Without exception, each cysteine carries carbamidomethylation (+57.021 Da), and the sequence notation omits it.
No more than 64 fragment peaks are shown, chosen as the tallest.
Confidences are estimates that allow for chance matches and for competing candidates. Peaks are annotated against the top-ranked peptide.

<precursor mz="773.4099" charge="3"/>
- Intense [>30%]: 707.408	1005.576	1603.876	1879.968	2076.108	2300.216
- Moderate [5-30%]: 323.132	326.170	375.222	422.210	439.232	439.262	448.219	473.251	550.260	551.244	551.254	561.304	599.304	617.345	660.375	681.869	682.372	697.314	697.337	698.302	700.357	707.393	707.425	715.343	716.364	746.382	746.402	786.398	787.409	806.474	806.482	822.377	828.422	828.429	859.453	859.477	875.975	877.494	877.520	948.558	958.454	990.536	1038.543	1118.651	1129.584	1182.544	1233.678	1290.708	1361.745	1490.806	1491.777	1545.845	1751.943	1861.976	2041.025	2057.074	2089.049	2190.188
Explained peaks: [(375.222, "y3+"), (707.408, "y6+"), (806.474, "y7+"), (877.520, "y8+"), (439.262, "y8++"), (948.558, "y9+"), (1005.576, "y10+"), (1118.651, "y11+"), (1233.678, "y12+"), (617.345, "y12++"), (1290.708, "y13+"), (1361.745, "y14+"), (1490.806, "y15+"), (1603.876, "y16+"), (875.975, "y17++"), (1879.968, "y18+"), (2076.108, "y20+"), (1038.543, "y20++"), (439.232, "b4+"), (715.343, "b6+"), (828.422, "b7+"), (1861.976, "y18-H2O+"), (323.132, "b3-NH3+"), (422.210, "b4-NH3+"), (550.260, "b5-H2O+"), (551.244, "b5-NH3+"), (697.337, "b6-H2O+"), (698.302, "b6-NH3+"), (1182.544, "b11-H2O+"), (2041.025, "b20-H2O+"), (326.170, "internal-PVE"), (448.219, "internal-GFKD")]
Call: QNPVEFIEAGDIGAAVGFKDIK
Posterior probability: 99%
Other candidates: none in contention
Mods: none
Molecular formula: C105H164N26O33
Explained intensity: 62%
Bond coverage: 15 of 21
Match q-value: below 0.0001
Source protein: Elongation factor G (fusA, A0A3M7LG00)
Protein's organism: Chryseobacterium nematophagum
Precursor neutral mass: 2317.208 Da

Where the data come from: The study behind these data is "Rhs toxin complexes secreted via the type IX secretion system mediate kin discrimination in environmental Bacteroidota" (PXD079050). Taxon: Chryseobacterium nematophagum. The sample: material: culture supernatant (secreted proteins); time: overnight culture; extract: TCA precipitation. Enzyme used for proteolysis: trypsin. MS used: timsTOF HT.